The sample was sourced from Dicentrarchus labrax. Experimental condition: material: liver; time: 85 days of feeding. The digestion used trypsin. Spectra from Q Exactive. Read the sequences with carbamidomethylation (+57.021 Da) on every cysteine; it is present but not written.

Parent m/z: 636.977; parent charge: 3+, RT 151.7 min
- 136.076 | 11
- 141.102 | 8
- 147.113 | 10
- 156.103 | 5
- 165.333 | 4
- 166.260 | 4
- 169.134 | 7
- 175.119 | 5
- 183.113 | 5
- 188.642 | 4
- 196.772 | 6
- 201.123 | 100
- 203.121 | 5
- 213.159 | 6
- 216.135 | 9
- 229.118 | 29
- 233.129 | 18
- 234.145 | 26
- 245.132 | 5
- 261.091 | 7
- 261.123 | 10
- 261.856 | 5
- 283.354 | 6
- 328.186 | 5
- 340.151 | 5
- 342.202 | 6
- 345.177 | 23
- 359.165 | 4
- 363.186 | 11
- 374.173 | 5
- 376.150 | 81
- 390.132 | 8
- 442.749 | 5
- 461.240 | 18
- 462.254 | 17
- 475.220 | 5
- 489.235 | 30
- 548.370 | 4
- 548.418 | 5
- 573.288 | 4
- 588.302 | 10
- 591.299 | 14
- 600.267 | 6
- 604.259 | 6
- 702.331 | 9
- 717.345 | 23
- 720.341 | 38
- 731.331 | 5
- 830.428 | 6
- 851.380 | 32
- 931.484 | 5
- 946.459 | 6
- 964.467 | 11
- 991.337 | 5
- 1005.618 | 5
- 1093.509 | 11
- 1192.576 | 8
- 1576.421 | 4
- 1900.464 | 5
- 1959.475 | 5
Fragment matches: [(147.113, "y1+"), (234.145, "y2+"), (363.186, "y3+"), (462.254, "y4+"), (591.299, "y5+"), (720.341, "y6+"), (851.380, "y7+"), (964.467, "y8+"), (1093.509, "y9+"), (1192.576, "y10+"), (229.118, "b2+"), (489.235, "b4+"), (604.259, "b5+"), (717.345, "b6+"), (216.135, "y2-H2O+"), (345.177, "y3-H2O+"), (573.288, "y5-H2O+"), (702.331, "y6-H2O+"), (946.459, "y8-H2O+"), (201.123, "a2+"), (461.240, "a4+"), (213.159, "int(IV)"), (233.129, "int(PY-CO)"), (245.132, "int(LM)"), (261.091, "int(ME)"), (261.123, "int(PY)"), (328.186, "int(DIV)"), (342.202, "int(IVE)"), (374.173, "int(ELM)"), (376.150, "int(PYD)"), (390.132, "int(MEE)"), (588.302, "int(PYDIV)"), (136.076, "imm. Y")]
Peptide: DLPYDIVELMEEVESK
Probability correct: 99%
Mods: none | Formula: C84H133N17O31S | Theoretical neutral mass: 1907.9074 Da | Matched intensity: 82% | Species: Dicentrarchus labrax | Precursor neutral mass: 1907.909 Da | Stretches of unproven order: D1-L2, P3-Y4